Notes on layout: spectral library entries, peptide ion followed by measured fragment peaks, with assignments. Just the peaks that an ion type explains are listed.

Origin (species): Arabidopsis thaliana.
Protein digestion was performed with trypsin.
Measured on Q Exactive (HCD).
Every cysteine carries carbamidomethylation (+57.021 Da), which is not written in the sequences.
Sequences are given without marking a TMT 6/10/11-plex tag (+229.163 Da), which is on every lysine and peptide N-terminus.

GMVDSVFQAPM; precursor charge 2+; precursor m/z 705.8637
m/z=120.083; ab=985; id=F immonium
m/z=150.062; ab=33; id=y1
m/z=230.174; ab=421; id=whole tag
m/z=247.115; ab=1000; id=y2
m/z=287.196; ab=51; id=b1
m/z=318.152; ab=57; id=y3
m/z=390.245; ab=34; id=a2
m/z=418.238; ab=89; id=b2
m/z=517.314; ab=65; id=b3
m/z=632.338; ab=252; id=b4
m/z=691.373; ab=47; id=a5
m/z=692.385; ab=32; id=a5+i
m/z=701.365; ab=86; id=b5-18
m/z=719.371; ab=255; id=b5
m/z=790.445; ab=104; id=a6
m/z=800.433; ab=48; id=b6-18
m/z=818.446; ab=201; id=b6
m/z=965.515; ab=51; id=b7
m/z=1093.588; ab=32; id=b8
Probability: 99%